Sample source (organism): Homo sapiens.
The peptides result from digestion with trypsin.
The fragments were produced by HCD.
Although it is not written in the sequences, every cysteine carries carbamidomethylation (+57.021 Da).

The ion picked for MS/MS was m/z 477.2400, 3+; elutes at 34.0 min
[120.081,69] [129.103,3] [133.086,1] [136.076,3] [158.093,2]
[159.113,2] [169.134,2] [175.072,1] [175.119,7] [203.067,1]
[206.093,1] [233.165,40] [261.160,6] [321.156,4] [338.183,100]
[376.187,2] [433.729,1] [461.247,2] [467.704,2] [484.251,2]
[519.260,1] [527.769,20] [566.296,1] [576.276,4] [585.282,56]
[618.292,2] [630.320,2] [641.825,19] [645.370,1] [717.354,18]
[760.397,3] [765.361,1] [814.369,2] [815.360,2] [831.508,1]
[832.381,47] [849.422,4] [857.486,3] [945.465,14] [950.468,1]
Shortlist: {"FLDSTGSRLDYR": "probable, 90%"}
Mods: none | Error: -1.1 ppm | Bond coverage: 8 of 11 | Source protein: eIF5-mimic protein 1 (BZW2, Q9Y6E2) | Position in protein: 51-62 | Taxon: Homo sapiens | Residues the ladder does not order: G6-R8, L9-D10
Assignments: 120.081 (Imm-F), 136.076 (Imm-Y), 158.093 (y1-NH3), 175.072 (internal DS-CO), 175.119 (y1), 203.067 (internal DS), 233.165 (a2), 261.160 (b2), 321.156 (y2-NH3), 338.183 (y2), 376.187 (b3), 433.729 (y7++), 484.251 (y8++), 519.260 (y9-NH3++), 527.769 (y9++), 566.296 (y4), 576.276 (y10-H2O++), 585.282 (y10++), 641.825 (y11++), 849.422 (y7-NH3), 950.468 (y8-NH3)